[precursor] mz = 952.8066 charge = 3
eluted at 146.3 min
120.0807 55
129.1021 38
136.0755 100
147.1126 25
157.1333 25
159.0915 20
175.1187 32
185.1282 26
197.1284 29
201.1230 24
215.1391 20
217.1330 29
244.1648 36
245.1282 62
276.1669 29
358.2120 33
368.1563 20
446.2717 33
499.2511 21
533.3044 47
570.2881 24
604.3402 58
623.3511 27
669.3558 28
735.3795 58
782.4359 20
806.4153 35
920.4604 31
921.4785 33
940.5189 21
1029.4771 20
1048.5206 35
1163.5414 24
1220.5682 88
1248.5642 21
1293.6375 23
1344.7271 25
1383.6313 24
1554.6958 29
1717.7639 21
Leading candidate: LAIS(+27.99)QAAVPFIYGNYGDQNAMASGLTR 85%
Modifications: formylation on S4
Bond coverage: 16 of 26
Neutral mass: 2855.398 Da
Order not shown by the fragments: L1-A2, I3-V8, P9-I11, G13-N14, G24-L25
Fragment annotation:
- 120.08: F immonium
- 136.08: Y immonium
- 157.13: a2
- 175.12: y1
- 185.13: b2
- 197.13: int VP
- 215.14: int LT
- 217.13: int PF-CO
- 245.13: int PF
- 276.17: y2
- 358.21: int PFI
- 446.27: y4
- 533.30: y5
- 604.34: y6
- 735.38: y7
- 782.44: b8
- 806.42: y8
- 920.46: y9
- 1029.48: y19-NH3^2+
- 1048.52: y10
- 1163.54: y11
- 1220.57: y12
- 1383.63: y13
- 1554.70: y15
- 1717.76: y16

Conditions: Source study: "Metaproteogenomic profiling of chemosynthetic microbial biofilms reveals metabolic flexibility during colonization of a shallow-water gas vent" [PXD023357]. The sample: organism: microbial mat metagenome (Epsilon- and Gammaproteobacteria); material: filamentous microbial biofilm; setting: shallow-water marine gas vent, about 3 m depth; extract: total protein, Laemmli buffer and urea, in-gel trypsin digest; method: label-free nanoLC-MS/MS, C18, Q Exactive HF, data-dependent acquisition. Digestion: trypsin.